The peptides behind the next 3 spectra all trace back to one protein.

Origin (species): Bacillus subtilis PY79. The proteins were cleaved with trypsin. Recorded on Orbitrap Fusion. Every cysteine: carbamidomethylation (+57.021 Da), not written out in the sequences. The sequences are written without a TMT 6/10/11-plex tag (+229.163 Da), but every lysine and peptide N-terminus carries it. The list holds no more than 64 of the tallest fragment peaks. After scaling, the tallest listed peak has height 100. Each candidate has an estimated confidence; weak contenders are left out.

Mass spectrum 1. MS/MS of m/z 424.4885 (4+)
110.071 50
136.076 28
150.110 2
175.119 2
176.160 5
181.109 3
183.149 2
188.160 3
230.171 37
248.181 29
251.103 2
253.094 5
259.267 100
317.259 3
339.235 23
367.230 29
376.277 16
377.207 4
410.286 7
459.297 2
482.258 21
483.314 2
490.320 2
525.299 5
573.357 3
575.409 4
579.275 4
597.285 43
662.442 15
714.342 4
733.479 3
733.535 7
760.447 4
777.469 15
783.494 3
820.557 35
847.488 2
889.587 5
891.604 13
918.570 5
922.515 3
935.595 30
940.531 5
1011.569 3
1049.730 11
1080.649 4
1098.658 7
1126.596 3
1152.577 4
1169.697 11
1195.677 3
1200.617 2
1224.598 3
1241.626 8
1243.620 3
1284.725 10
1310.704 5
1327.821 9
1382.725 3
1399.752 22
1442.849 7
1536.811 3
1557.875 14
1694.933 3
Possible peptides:
#1 HDDYDSKK	near certain, 99%
Assignments:
376.277: y1
733.535: y2
935.595: y4
1098.658: y5
367.230: b1
482.258: b2
597.285: b3
918.570: y4-NH3
459.297: y4-H2O^2+
1080.649: y5-H2O
1195.677: y6-H2O
1310.704: y7-H2O
579.275: b3-H2O
339.235: a1
1694.933: parent
110.071: Imm-H
136.076: Imm-Y
230.171: cleaved tag

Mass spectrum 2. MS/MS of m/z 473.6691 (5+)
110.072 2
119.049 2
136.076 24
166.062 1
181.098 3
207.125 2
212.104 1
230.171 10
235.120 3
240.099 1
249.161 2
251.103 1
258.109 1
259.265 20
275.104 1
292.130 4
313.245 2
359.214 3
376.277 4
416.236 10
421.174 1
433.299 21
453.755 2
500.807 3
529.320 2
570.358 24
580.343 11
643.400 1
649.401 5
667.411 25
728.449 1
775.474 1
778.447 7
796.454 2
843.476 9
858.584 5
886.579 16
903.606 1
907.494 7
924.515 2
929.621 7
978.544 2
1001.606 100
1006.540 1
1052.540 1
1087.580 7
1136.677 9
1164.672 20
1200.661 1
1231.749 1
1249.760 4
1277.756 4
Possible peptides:
#1 EGLKDYLYQEPHGK	near certain, 99%
Assignments:
376.277: y1
433.299: y2
570.358: y3
667.411: y4
796.454: y5
924.515: y6
1087.580: y7
1200.661: y8
359.214: b1
416.236: b2
529.320: b3
886.579: b4
1001.606: b5
1164.672: b6
1277.756: b7
649.401: y4-H2O
778.447: y5-H2O
907.494: y6-NH3
453.755: y6-H2O^2+
858.584: a4
1136.677: a6
1249.760: a7
207.125: PH-CO internal
235.120: PH internal
240.099: QE-H2O internal
258.109: QE internal
292.130: YQ internal
421.174: YQE internal
643.400: GLKD internal
110.072: Imm-H
136.076: Imm-Y
230.171: cleaved tag

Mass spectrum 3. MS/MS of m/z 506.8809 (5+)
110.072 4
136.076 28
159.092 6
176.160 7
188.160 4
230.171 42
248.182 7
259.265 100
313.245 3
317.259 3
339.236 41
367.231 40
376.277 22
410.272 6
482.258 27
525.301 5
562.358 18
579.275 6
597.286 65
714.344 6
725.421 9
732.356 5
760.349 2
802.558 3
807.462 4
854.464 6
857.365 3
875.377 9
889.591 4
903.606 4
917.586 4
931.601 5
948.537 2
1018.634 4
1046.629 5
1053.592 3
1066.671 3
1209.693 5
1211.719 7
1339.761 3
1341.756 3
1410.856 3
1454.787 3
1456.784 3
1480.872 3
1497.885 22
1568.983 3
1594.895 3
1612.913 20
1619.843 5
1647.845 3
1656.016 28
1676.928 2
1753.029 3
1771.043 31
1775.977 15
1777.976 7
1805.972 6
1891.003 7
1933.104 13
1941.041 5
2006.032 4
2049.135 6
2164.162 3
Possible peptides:
#1 HDDYDSKKEYWK	near certain, 99%
Assignments:
376.277: y1
562.358: y2
725.421: y3
854.464: y4
1211.719: y5
1568.983: y6
1656.016: y7
1771.043: y8
2049.135: y10
2164.162: y11
367.231: b1
482.258: b2
597.286: b3
760.349: b4
875.377: b5
1676.928: b8
1805.972: b9
1753.029: y8-H2O
579.275: b3-H2O
857.365: b5-H2O
339.236: a1
732.356: a4
1777.976: a9
802.558: SKK internal
917.586: DSKK internal
931.601: SKKE internal
110.072: Imm-H
136.076: Imm-Y
159.092: Imm-W
230.171: cleaved tag

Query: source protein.
Spore coat protein G (cotG, P39801).

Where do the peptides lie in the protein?
EGLKDYLYQEPHGK (19-32), HDDYDSKK (172-179), HDDYDSKKEYWK (172-183).

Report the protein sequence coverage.
The covered part amounts to 26 of 195 residues (13%).